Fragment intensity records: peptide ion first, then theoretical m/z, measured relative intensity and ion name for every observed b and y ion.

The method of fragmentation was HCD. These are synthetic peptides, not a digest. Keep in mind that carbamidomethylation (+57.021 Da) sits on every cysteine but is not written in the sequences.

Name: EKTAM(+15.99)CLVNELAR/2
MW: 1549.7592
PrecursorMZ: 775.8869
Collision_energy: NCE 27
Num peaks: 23
175.119 333 y1
246.156 222 y2
258.145 347 b2
359.193 361 b3
359.240 319 y3
430.230 166 b4
488.283 153 y4
561.276 153 y9++
577.265 139 b5
596.770 42 b10++
602.326 721 y5
647.318 236 y11++
701.394 736 y6
711.366 486 y12++
814.478 389 y7
850.380 69 b7
949.448 166 b8
974.509 860 y8
1121.544 930 y9
1192.581 597 y10
1293.629 999 y11
1305.618 55 b11
1376.655 55 b12

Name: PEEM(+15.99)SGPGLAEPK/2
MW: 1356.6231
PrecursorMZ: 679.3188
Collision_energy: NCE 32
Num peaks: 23
147.113 140 y1
227.103 460 b2
244.166 999 y2
356.145 210 b3
356.205 30 y7++
373.208 70 y3
444.245 120 y4
501.750 20 y10++
503.181 120 b4
557.329 30 y5
566.271 30 y11++
590.213 40 b5
614.351 20 y6
711.404 210 y7
768.425 200 y8
801.308 60 b8
855.457 300 y9
914.392 80 b9
985.430 60 b10
1002.492 130 y10
1114.472 140 b11
1131.535 210 y11
1260.578 90 y12

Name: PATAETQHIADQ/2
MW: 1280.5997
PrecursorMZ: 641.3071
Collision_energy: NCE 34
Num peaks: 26
147.076 480 y1
169.097 999 b2
262.103 310 y2
270.145 370 b3
333.140 80 y3
341.182 100 b4
418.698 370 b8++
446.225 60 y4
470.225 120 b5
471.220 20 y8++
475.241 70 b9++
510.759 60 b10++
568.273 110 b11++
571.272 50 b6
583.283 330 y5
699.331 130 b7
711.342 100 y6
812.390 140 y7
836.390 250 b8
941.432 110 y8
949.474 80 b9
1012.469 130 y9
1020.511 70 b10
1113.517 230 y10
1135.538 40 b11
1184.554 140 y11

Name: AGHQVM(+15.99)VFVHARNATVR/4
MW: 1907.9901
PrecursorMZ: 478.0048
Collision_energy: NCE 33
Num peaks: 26
129.066 20 b2
175.119 220 y1
266.125 130 b3
308.842 180 y8+++
320.647 100 b6++
341.865 60 y9+++
358.712 20 y6++
370.181 20 b7++
390.888 20 y10+++
394.183 120 b4
394.230 160 y7++
423.911 20 y11+++
462.760 719 y8++
493.252 210 b5
505.945 10 y13+++
512.294 909 y9++
560.315 70 y5
585.828 999 y10++
635.362 539 y11++
640.287 160 b6
708.880 50 y12++
739.356 110 b7
758.414 20 y13++
822.444 50 y14++
886.424 20 b8
1122.551 20 b10

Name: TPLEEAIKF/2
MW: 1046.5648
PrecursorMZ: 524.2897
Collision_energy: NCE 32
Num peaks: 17
166.086 280 y1
199.108 260 b2
294.181 669 y2
312.192 140 b3
407.265 80 y3
441.234 160 b4
441.750 30 b8++
473.766 999 y8++
478.302 90 y4
570.277 140 b5
607.345 210 y5
641.314 589 b6
736.388 509 y6
754.398 210 b7
849.472 470 y7
882.493 20 b8
946.524 130 y8

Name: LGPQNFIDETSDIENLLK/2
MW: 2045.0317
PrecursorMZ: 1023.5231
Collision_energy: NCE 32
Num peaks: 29
147.113 210 y1
171.113 30 b2
260.197 320 y2
268.166 60 b3
373.281 140 y3
396.224 260 b4
487.324 400 y4
510.267 120 b5
616.366 360 y5
657.336 220 b6
729.451 420 y6
770.420 110 b7
844.477 130 y7
885.446 80 b8
931.509 280 y8
938.470 340 y16++
966.981 60 y17++
1014.489 70 b9
1032.557 380 y9
1161.600 400 y10
1276.627 999 y11
1317.596 70 b12
1389.711 819 y12
1430.680 30 b13
1536.779 310 y13
1559.722 20 b14
1650.822 310 y14
1673.765 10 b15
1778.881 20 y15

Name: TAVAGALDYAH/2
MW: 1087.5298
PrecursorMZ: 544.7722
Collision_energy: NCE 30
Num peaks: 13
156.077 280 y1
173.092 999 b2
227.114 180 y2
272.160 500 b3
343.198 120 b4
390.177 170 y3
471.256 50 b6
505.204 180 y4
618.288 250 y5
689.325 100 y6
746.347 869 y7
817.384 959 y8
916.452 300 y9

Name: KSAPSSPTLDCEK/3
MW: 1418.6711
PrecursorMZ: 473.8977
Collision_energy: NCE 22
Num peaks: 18
147.113 20 y1
287.171 20 b3
328.174 30 b7++
332.652 50 y5++
378.698 60 b8++
384.224 10 b4
431.702 999 y7++
436.186 40 y3
471.256 100 b5
475.218 70 y8++
551.213 250 y4
558.288 500 b6
567.261 20 y10++
637.290 40 b12++
664.297 280 y5
756.389 80 b8
765.345 180 y6
862.398 140 y7

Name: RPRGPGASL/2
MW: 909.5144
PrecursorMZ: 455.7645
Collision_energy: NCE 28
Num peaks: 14
132.102 259 y1
219.134 529 y2
234.146 35 b4++
254.161 458 b2
290.171 47 y3
311.183 71 b6++
346.701 118 b7++
390.217 447 b8++
410.262 165 b3
444.245 188 y5
467.284 94 b4
501.267 165 y6
657.368 341 y7
754.421 999 y8